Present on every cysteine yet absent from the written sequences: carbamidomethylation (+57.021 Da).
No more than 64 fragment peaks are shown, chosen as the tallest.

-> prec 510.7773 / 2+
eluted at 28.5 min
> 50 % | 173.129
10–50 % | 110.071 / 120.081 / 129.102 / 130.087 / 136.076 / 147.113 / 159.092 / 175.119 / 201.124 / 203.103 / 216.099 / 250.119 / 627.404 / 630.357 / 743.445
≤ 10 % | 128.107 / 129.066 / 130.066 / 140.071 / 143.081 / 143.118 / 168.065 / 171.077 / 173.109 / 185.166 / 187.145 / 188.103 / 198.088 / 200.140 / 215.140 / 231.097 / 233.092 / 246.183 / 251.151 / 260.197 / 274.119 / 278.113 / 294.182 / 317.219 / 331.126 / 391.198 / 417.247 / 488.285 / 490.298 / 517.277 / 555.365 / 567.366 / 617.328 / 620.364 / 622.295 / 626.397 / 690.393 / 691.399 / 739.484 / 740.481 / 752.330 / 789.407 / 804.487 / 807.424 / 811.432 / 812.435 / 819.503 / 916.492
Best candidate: NYLLNIDR (good)
Modifications: none | Formula: C45H73N13O14 | Theoretical neutral mass: 1019.5400 Da | Mass error: +0.1 ppm | Explained intensity: 23% | Backbone bonds with an ion: 4 of 7 | Neutral mass: 1019.540 Da | Order not shown by the fragments: N1-Y2, N5-D7
Annotated peaks: y1 = 175.119, y4 = 517.277, y5 = 630.357, y6 = 743.445, b2 = 278.113, b3 = 391.198, a2 = 250.119, immonium Y = 136.076

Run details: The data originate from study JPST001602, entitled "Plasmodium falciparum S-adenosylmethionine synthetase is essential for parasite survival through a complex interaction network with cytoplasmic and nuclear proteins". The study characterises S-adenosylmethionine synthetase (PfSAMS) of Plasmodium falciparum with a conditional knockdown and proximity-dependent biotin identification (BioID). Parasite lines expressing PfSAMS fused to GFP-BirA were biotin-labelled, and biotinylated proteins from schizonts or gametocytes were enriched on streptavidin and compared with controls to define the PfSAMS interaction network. Conditions of this sample: organism: Plasmodium falciparum; strain: NF54; extract: streptavidin pull-down of biotinylated proteins; method: nanoLC-MS/MS Orbitrap Exploris 480 DDA positive mode. The protease here was trypsin. Fragmentation: HCD.